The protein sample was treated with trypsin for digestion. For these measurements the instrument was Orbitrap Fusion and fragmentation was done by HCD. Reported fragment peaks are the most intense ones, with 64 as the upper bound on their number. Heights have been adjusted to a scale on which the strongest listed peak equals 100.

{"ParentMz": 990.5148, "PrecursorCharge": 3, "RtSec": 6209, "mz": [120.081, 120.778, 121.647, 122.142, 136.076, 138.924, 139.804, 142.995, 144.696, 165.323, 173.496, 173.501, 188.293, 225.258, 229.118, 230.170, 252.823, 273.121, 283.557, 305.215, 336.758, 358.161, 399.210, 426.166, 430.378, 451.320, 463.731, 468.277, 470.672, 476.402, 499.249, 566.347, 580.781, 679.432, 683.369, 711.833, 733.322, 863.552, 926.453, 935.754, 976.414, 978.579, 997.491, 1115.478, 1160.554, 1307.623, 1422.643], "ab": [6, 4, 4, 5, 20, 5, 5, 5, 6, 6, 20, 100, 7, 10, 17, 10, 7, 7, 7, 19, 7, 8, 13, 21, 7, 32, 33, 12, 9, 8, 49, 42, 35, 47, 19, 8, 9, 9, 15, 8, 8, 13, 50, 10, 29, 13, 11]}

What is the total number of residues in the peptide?
Residue count: 20.

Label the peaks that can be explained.
y1 = 451.320; y2 = 566.347; y3 = 679.432; y5 = 863.552; y6 = 978.579; b1 = 468.277; b3 = 683.369; b5 = 926.453; b6 = 997.491; b7 = 1160.554; b8 = 1307.623; b9 = 1422.643; int VEE = 358.161; int YFD = 426.166; imm. F = 120.081; imm. Y = 136.076; whole tag = 305.215

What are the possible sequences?
1. [TMTpro]-YTNNEAYFDVVEEIDAIIDK[TMTpro]	0.99